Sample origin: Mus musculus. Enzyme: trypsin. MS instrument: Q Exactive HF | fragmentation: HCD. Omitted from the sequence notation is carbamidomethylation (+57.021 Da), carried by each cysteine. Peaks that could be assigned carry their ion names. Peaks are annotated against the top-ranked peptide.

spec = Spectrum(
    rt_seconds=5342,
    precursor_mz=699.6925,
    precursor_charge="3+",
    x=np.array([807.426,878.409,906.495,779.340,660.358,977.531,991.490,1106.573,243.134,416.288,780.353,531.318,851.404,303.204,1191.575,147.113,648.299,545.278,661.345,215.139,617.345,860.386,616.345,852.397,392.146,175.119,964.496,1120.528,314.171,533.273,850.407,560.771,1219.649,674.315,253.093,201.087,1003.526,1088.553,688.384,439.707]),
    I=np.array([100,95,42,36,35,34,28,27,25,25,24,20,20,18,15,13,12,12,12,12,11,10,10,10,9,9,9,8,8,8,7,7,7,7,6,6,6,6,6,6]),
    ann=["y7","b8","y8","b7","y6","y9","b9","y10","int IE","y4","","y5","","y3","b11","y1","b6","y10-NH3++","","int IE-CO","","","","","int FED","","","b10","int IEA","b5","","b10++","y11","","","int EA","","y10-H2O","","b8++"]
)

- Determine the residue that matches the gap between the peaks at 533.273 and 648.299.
  A residue mass of 115.027, that of aspartate (D), matches the observed gap of 115.026.

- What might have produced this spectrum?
  GFEKADMVIEAVFEDLGVK
Confidence: 0.99

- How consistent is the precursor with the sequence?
  +2.7 ppm, based on a calculated m/z of 699.6906.